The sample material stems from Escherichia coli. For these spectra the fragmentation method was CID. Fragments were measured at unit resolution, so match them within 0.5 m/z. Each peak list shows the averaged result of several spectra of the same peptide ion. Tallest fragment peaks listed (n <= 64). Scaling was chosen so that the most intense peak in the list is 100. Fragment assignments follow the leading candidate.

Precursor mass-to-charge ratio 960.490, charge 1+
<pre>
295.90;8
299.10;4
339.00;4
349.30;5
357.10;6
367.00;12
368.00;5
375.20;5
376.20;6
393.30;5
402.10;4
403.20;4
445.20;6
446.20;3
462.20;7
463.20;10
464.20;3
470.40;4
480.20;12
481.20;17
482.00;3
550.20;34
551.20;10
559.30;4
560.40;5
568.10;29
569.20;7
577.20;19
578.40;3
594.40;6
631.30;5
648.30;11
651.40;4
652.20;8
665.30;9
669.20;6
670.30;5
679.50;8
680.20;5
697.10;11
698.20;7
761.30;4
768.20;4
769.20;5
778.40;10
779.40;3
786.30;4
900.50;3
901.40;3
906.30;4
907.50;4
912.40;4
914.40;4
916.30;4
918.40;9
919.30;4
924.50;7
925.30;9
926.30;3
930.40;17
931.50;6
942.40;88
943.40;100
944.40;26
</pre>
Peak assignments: 480.20: y4+; 665.30: y6+; 778.40: y7+; 367.00: b4+; 481.20: b5+; 568.10: b6+; 577.20: y5-NH3+; 648.30: y6-NH3+; 463.20: b5-H2O+; 550.20: b6-H2O+; 942.40: precursor-H2O+; 943.40: precursor-NH3+; 464.20: b5-H2O+ M+1; 551.20: b6-H2O+ M+1; 569.20: b6+ M+1; 779.40: y7+ M+1
Peptide matches: {"Q(-17.03)AIANSFAR": "firm, 99%"}
Calculated mass: 959.4825 Da
Taxon: Escherichia coli